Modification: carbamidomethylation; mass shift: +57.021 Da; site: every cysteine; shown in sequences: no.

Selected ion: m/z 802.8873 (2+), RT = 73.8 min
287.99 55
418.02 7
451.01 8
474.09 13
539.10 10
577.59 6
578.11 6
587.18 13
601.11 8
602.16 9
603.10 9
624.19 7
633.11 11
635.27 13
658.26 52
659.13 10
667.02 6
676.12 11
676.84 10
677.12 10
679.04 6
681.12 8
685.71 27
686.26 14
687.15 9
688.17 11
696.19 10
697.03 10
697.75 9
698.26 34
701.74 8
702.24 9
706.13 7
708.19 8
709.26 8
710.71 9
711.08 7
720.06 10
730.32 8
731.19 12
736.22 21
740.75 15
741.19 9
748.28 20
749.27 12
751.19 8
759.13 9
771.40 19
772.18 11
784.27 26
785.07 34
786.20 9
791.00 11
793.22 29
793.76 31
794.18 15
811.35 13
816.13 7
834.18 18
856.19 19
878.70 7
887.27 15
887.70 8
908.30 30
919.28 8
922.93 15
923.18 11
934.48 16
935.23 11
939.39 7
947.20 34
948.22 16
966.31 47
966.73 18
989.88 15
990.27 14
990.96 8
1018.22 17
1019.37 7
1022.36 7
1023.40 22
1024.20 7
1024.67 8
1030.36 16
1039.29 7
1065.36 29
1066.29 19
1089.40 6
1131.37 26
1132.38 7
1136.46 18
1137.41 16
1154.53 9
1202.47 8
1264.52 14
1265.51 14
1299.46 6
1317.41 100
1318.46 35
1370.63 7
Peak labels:
mz,ion
287.99,y2
474.09,y4
587.18,y5
658.26,y6
771.40,y7
908.30,y8
1023.40,y9
1154.53,y10
578.11,y10++
635.27,y11++
1370.63,y12
685.71,y12++
451.01,b4
834.18,b7
947.20,b8
1018.22,b9
1131.37,b10
1202.47,b11
1317.41,b12
1136.46,y10-H2O
679.04,b6-H2O
816.13,b7-H2O
1299.46,b12-H2O
919.28,a8
793.76,p-H2O++
659.13,y6 iso1
948.22,b8 iso1
1019.37,b9 iso1
1024.20,y9 iso1
1132.38,b10 iso1
1318.46,b12 iso1
Candidate peptides:
#1 SFTDMDHIAIADLR (prob. 99%)
Modified residues: none
Molecular formula: C69H109N19O23S
Calculated monoisotopic mass: 1603.7664 Da
Mass error: -4.0 ppm
Matched intensity: 42%
Backbone bonds with an ion: 11 of 13
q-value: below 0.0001
Precursor neutral mass: 1603.760 Da

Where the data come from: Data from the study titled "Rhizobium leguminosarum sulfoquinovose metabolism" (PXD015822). Sample species: Rhizobium cf. leguminosarum. Sample details: material: whole cell lysate; treatment: sulfoquinovose. Digestion was done with trypsin. Spectra were recorded on LTQ Orbitrap Elite using CID fragmentation. Low-resolution MS/MS; allow 0.5 m/z on fragment masses.